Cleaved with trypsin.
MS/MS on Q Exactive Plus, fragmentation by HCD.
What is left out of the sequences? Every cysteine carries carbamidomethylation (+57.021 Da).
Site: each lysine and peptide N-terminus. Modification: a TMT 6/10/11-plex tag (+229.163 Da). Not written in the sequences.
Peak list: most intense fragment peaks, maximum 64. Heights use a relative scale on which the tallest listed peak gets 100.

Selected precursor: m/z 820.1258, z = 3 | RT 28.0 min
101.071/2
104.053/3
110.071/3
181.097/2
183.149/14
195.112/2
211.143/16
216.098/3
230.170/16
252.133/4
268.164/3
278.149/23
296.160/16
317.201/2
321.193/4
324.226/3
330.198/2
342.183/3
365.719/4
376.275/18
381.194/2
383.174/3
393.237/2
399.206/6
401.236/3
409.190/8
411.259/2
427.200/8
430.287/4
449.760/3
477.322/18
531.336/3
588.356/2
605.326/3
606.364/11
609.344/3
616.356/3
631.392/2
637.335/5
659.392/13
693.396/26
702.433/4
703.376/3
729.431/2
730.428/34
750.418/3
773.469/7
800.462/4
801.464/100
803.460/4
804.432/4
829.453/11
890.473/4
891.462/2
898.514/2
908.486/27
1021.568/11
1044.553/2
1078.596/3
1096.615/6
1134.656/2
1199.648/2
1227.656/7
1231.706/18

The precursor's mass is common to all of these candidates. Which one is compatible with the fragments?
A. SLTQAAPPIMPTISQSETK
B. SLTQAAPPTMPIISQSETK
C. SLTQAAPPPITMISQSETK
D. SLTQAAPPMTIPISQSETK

B fits best. Matched ions (b and y): 14 for A, 19 for B, 14 for C and 17 for D.

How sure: 0.99
Fragment matches: immonium Q 101.071 | immonium M 104.053 | internal PI-CO 183.149 | internal PP 195.112 | internal PI 211.143 | internal SQ 216.098 | cleaved tag 230.170 | internal PPT-H2O 278.149 | internal PPT 296.160 | b1 317.201 | internal PII 324.226 | internal MPI 342.183 | y1 376.275 | internal PIIS 411.259 | internal PPTM 427.200 | b2 430.287 | y2 477.322 | b3 531.336 | y3-H2O 588.356 | y3 606.364 | y9(2+) 616.356 | a4 631.392 | internal PPTMPI 637.335 | b4 659.392 | y4 693.396 | a5 702.433 | b5 730.428 | a6 773.469 | b6 801.464 | y5-NH3 804.432 | y13(2+) 829.453 | y6-H2O 890.473 | y6-NH3 891.462 | b7 898.514 | y6 908.486 | y7 1021.568 | b9-H2O 1078.596 | b9 1096.615 | y8 1134.656 | b10 1227.656 | y9 1231.706